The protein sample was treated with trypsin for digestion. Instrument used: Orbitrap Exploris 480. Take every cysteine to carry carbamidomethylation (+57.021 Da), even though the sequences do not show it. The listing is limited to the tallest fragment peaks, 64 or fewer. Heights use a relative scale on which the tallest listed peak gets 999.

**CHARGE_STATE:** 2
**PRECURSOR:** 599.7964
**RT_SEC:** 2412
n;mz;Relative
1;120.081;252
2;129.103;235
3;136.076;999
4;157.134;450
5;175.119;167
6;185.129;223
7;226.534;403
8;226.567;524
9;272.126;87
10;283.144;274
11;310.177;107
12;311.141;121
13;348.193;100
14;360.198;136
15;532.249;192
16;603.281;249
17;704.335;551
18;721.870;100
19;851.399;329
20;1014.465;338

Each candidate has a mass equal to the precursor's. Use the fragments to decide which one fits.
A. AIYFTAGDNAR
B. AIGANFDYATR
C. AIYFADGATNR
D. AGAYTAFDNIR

Best fit: A

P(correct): 0.99
Assigned peaks:
136.08 → imm(Y)
704.34 → y7
157.13 → a2
1014.47 → y9
851.40 → y8
283.14 → internal-YF-CO
120.08 → imm(F)
603.28 → y6
185.13 → b2
532.25 → y5
175.12 → y1
360.20 → y3
311.14 → internal-YF
348.19 → b3